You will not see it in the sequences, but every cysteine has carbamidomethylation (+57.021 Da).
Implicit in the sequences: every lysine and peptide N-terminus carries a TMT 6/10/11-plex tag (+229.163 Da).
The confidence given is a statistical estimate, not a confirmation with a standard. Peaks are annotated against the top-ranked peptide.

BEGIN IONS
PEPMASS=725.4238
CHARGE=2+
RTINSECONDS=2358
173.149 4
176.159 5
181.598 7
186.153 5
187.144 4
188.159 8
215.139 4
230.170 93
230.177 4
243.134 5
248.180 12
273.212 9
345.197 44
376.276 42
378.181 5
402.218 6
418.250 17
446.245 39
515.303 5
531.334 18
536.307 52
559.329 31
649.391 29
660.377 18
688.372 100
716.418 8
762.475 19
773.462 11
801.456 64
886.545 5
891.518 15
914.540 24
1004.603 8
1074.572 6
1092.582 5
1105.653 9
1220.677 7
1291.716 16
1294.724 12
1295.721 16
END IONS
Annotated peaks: 376.276 -> y1+ +K, 536.307 -> y2+ +C, 649.391 -> y3+ +I, 762.475 -> y4+ +L, 891.518 -> y5+ +E, 1004.603 -> y6+ +L, 1105.653 -> y7+ +T, 345.197 -> b1+ +D, 446.245 -> b2+ +T, 559.329 -> b3+ +L, 688.372 -> b4+ +E, 801.456 -> b5+ +L, 914.540 -> b6+ +I, 1074.572 -> b7+ +C, 418.250 -> a2+, 531.334 -> a3+, 660.377 -> a4+, 773.462 -> a5+, 886.545 -> a6+, 716.418 -> parent-H2O++, 187.144 -> internal-TL-CO, 215.139 -> internal-TL, 243.134 -> internal-LE, 230.170 -> cleaved tag
Putative peptide: DTLELICK (prob. 0.99)
Chemical formula: C58[13C]8H114N12[15N]2O19S
Calculated monoisotopic mass: 1448.8314 Da
Precursor error: +1.1 ppm
Backbone bonds with an ion: 7 of 7
Protein: TIAM Rac1 associated GEF 1 (Tiam1, A0ABK0LCY7)
Measured neutral mass: 1448.833 Da
Residues the ladder does not order: none

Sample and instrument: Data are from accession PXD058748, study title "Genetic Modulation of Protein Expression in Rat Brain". Sample origin: Rattus norvegicus. Sample conditions: material: whole brain. Protease used: trypsin. Data were collected with HCD fragmentation on Orbitrap Fusion.